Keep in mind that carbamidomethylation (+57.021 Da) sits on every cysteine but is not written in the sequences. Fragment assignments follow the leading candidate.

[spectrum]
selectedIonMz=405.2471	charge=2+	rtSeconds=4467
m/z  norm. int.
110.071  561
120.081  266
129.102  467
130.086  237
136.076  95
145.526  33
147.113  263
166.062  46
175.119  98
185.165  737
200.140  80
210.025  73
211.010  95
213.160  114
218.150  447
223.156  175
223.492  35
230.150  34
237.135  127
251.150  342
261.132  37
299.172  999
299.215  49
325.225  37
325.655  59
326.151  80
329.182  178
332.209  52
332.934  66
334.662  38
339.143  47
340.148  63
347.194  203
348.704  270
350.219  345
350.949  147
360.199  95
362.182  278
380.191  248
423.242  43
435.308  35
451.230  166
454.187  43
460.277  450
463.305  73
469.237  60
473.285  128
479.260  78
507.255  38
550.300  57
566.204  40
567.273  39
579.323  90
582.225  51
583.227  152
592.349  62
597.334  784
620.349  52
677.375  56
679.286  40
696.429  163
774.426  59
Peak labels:
299.172: y5++
597.334: y5
185.165: a2
110.071: immonium H
129.102: y1-H2O
460.277: y4
218.150: y2
350.219: b3
251.150: int. HL
362.182: int. HLE-H2O
348.704: y6++
147.113: y1
380.191: int. HLE
130.086: y1-NH3
347.194: y3
329.182: y3-H2O
223.156: int. HL-CO
451.230: int. HLEA
237.135: int. VH
213.160: b2
579.323: y5-H2O
200.140: y2-H2O
479.260: int. VHLE
463.305: b4
592.349: b5
332.209: b3-H2O
435.308: a4
Peptide candidates:
  LVHLEAK, 0.99
Mods: none; Chemical formula: C37H64N10O10; Precursor mass error: -1.3 ppm; Cleavages seen: 6 of 6; Protein match: Mitochondrial import inner membrane translocase subunit TIM21 (TIM21, P53220); Neutral mass: 808.480 Da; Residues the ladder does not order: none

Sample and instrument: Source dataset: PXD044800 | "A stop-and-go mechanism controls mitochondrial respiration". The sample is from Saccharomyces cerevisiae. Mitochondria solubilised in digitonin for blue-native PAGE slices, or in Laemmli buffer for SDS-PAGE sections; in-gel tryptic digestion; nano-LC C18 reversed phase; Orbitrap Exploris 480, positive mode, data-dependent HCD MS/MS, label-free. Recorded for this sample: material: mitochondria. Cleavage enzyme: trypsin. MS/MS acquired on Orbitrap Exploris 480.